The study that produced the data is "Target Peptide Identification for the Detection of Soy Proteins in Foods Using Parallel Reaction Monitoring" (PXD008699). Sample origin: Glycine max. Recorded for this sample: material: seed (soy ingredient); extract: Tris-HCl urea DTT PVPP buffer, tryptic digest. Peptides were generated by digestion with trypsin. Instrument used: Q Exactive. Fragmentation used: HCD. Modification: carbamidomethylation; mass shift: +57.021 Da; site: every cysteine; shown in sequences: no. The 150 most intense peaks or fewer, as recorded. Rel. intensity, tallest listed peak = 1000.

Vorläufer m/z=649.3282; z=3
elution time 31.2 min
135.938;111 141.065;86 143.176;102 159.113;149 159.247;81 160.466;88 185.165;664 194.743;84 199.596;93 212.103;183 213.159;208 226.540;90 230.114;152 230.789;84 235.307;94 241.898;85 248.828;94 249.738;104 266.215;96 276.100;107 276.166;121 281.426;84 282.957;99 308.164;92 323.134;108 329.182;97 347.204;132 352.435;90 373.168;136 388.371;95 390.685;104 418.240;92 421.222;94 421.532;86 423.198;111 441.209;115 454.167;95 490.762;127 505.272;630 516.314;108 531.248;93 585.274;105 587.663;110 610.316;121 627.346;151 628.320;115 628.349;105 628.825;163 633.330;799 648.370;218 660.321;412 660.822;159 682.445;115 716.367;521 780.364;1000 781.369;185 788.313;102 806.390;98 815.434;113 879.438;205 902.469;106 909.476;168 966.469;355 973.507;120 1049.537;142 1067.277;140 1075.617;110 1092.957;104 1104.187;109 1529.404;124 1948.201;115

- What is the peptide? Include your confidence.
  {"VLGQTQPGGAASVM(+15.99)QSAATR": "99%"}

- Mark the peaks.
  a2 185.165; internal-PGG 212.103; b2 213.159; internal-QT 230.114; internal-M(+15.99)Q 276.100; y2 276.166; y6-H2O²⁺ 308.164; internal-AASV 329.182; y3 347.204; y7²⁺ 390.685; y4 418.240; internal-PGGAAS 441.209; y5 505.272; b6-NH3 610.316; b6 627.346; y14-CH4SO²⁺ 628.320; b6+i 628.349; y14-CH4SO²⁺+i 628.825; y6 633.330; y14²⁺ 660.321; y14²⁺+i 660.822; y7-CH4SO 716.367; y7 780.364; y7+i 781.369; y8-CH4SO 815.434; y8 879.438; y9-CH4SO 902.469; b10 909.476; y9 966.469; y10-CH4SO 973.507; b12-H2O 1049.537